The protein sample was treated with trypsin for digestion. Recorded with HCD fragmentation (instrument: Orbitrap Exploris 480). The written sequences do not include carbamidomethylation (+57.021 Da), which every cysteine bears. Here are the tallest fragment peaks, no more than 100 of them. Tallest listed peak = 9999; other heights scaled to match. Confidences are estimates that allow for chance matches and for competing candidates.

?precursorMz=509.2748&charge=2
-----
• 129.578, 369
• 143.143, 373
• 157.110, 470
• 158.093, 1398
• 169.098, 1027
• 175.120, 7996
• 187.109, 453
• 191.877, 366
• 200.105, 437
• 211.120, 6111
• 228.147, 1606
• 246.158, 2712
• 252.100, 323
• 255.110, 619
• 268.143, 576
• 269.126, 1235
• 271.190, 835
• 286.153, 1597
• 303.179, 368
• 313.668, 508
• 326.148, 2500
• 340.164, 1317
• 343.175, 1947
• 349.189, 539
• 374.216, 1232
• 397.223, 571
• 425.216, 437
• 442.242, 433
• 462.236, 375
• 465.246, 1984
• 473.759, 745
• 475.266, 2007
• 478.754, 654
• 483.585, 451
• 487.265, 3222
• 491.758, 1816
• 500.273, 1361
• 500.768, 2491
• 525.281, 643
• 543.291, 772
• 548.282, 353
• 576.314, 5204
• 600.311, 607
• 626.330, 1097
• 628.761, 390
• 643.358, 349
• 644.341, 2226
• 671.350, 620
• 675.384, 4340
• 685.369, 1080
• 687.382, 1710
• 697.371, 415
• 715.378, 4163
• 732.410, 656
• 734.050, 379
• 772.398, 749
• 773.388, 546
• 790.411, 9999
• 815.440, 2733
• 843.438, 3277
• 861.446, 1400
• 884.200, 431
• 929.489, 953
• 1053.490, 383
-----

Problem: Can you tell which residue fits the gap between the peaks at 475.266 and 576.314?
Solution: Between the peaks lies a gap of 101.048, matching threonine (T), for which the residue mass is 101.048.

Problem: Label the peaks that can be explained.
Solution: [(790.411, "y7"), (175.120, "y1"), (211.120, "b2-17"), (576.314, "y5"), (675.384, "y6"), (715.378, "b7"), (843.438, "b8"), (815.440, "a8"), (326.148, "b3-17"), (500.768, "prec-17^2+"), (644.341, "b6"), (475.266, "y4"), (465.246, "y8-17^2+"), (343.175, "b3"), (687.382, "a7"), (228.147, "b2"), (286.153, "y2-17"), (158.093, "y1-17"), (500.273, "prec-18^2+"), (374.216, "y3"), (626.330, "b6-18"), (929.489, "y8-17"), (543.291, "b5"), (772.398, "y7-18"), (473.759, "y8^2+"), (525.281, "b5-18"), (773.388, "y7-17"), (349.189, "b7-18^2+"), (313.668, "b6-18^2+"), (157.110, "y1-18"), (200.105, "internal AQ"), (425.216, "b4-17"), (442.242, "b4"), (697.371, "b7-18"), (303.179, "y2")]

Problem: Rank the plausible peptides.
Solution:
1. ARDVTTAQR 0.99

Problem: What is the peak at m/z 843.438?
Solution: The ion observed at m/z 843.438 is b8. It represents the first 8 residues (ARDVTTAQ), charge 1+.

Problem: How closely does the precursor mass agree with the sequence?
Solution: The calculated m/z equals 509.2754; accordingly, the error equals -1.2 ppm.

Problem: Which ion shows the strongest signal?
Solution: The ion y7 accounts for m/z 790.411: the last 7 residues (DVTTAQR), charge 1+.

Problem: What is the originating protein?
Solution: Eukaryotic translation initiation factor 3 subunit A (LOC113502878, A0A7E5WI27), residues 745 to 753.